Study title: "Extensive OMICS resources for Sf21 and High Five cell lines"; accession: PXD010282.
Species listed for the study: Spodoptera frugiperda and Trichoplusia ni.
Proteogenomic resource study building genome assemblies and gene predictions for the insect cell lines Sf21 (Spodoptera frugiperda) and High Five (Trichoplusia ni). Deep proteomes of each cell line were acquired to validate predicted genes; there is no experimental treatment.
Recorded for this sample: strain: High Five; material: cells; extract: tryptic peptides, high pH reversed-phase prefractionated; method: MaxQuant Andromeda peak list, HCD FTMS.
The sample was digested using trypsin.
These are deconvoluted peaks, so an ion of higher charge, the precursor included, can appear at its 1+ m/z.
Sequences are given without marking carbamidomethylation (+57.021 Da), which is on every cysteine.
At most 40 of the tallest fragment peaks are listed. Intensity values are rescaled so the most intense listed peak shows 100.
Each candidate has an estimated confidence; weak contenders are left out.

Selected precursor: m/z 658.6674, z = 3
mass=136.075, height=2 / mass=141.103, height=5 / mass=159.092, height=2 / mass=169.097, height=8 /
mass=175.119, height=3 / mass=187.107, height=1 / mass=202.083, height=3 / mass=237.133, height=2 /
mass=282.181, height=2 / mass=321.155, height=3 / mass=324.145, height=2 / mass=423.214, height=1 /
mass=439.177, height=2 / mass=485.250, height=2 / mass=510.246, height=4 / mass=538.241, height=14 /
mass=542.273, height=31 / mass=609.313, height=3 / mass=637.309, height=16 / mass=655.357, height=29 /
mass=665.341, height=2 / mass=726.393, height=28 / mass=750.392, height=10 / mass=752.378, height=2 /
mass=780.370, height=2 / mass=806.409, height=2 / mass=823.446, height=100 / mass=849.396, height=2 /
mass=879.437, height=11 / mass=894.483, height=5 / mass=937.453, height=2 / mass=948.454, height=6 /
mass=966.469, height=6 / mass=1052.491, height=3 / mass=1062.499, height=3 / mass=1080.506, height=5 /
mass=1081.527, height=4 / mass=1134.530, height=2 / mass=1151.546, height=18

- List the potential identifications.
  VDWHVLESNAPALGFYR
Conf.: 99%
Not ruled out: nothing close

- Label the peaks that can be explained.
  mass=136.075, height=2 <imm Y> / mass=141.103, height=5 <internal AP-CO> / mass=159.092, height=2 <imm W> / mass=169.097, height=8 <internal AP> /
mass=175.119, height=3 <y1> / mass=187.107, height=1 <a2> / mass=202.083, height=3 <internal SN> / mass=237.133, height=2 <internal HV> /
mass=282.181, height=2 <internal PAL> / mass=321.155, height=3 <y2-NH3> / mass=324.145, height=2 <internal WH> / mass=423.214, height=1 <internal WHV> /
mass=439.177, height=2 <?> / mass=485.250, height=2 <y3> / mass=510.246, height=4 <a4> / mass=538.241, height=14 <b4> /
mass=542.273, height=31 <y4> / mass=609.313, height=3 <a5> / mass=637.309, height=16 <b5> / mass=655.357, height=29 <y5> /
mass=665.341, height=2 <?> / mass=726.393, height=28 <y6> / mass=750.392, height=10 <b6> / mass=752.378, height=2 <?> /
mass=780.370, height=2 <?> / mass=806.409, height=2 <?> / mass=823.446, height=100 <y7> / mass=849.396, height=2 <?> /
mass=879.437, height=11 <b7> / mass=894.483, height=5 <y8> / mass=937.453, height=2 <?> / mass=948.454, height=6 <b8-H2O> /
mass=966.469, height=6 <b8> / mass=1052.491, height=3 <?> / mass=1062.499, height=3 <b9-H2O> / mass=1080.506, height=5 <b9> /
mass=1081.527, height=4 <?> / mass=1134.530, height=2 <b10-NH3> / mass=1151.546, height=18 <b10>

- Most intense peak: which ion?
  The peak at m/z 823.446 is assigned to y7, which represents the last 7 residues (PALGFYR), charge 1+.

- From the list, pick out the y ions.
  y1, y3, y4, y5, y6, y7 and y8.

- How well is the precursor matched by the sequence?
  Using the theoretical m/z of 658.6671, one obtains an error of +0.4 ppm.

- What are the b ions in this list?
  b4, b5, b6, b7, b8, b9 and b10.